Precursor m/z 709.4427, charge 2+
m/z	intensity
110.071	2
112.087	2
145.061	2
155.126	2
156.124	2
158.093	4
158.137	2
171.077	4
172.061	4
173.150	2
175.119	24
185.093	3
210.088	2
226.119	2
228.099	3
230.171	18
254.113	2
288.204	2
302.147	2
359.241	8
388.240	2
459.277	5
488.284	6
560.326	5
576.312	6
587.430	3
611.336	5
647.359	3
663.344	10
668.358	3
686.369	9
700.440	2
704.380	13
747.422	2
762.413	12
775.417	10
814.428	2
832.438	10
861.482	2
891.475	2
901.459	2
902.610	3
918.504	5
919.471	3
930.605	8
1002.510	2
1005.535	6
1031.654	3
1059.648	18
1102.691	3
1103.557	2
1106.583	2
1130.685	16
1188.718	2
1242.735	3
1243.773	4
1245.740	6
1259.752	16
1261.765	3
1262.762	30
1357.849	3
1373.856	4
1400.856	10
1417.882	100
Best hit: (+229.16)-K(+229.16)TLEEAIR, 98%
Elemental formula: C57[13C]8H114N14[15N]2O18
Bond coverage: 5 of 7
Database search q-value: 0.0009
Measured neutral mass: 1416.871 Da
Marked peaks:
1417.882 precursor
175.119 y1
1059.648 b5
230.171 tag ion
1130.685 b6
359.241 y3
930.605 b4
488.284 y4
158.093 y1-NH3
1243.773 b7
1031.654 a5
587.430 b1
1102.691 a6
902.610 a4
288.204 y2
112.087 Imm-R-NH3
700.440 precursor-H2O²⁺
814.428 y7-NH3

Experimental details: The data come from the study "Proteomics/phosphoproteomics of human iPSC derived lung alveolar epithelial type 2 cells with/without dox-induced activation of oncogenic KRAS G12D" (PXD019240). Sample from Homo sapiens. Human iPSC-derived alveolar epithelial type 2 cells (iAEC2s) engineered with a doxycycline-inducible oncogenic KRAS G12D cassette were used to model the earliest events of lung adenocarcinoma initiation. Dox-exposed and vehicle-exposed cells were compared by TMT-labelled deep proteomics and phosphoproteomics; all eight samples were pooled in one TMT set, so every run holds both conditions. Sample details: strain: iPSC line with NKX2-1 GFP and SFTPC tdTomato reporters; material: iPSC-derived alveolar epithelial type 2 cells; genotype: doxycycline-inducible KRAS G12D in AAVS1; extract: whole proteome; tmt mix: doxycycline vs vehicle. Proteolysis was carried out with trypsin. The data come from Q Exactive HF-X. Where isotope peaks gave a fragment's charge, it was converted to its singly charged m/z.